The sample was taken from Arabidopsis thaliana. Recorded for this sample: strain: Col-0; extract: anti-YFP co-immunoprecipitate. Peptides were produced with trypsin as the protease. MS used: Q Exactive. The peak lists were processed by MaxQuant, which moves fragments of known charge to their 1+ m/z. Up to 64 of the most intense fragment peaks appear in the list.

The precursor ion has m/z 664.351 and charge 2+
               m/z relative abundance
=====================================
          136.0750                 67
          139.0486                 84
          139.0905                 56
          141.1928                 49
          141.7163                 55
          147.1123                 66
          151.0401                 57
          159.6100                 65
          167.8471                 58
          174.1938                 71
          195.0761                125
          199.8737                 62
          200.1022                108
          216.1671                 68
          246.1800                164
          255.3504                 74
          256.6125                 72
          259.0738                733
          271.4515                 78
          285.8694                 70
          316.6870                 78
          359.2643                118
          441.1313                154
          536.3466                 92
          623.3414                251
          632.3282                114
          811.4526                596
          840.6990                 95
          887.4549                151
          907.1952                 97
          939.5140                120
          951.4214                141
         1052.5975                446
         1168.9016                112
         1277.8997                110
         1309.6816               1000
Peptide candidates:
1. QM(ox)LQSTTYIVK, 0.99
Monoisotopic mass: 1326.6853 Da
Share of listed intensity explained: 42%
Cleavages seen: 6 of 10
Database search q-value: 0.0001
Measured neutral mass: 1326.687 Da
Order not fixed by the main ion series: Q1-M2, S5-Y8
Peaks accounted for: imm Y at 136.0750 | y1 at 147.1123 | y2 at 246.1800 | b2-NH3 at 259.0738 | y3 at 359.2643 | y7 at 811.4526 | y8 at 939.5140 | b8-H2O at 951.4214 | y9 at 1052.5975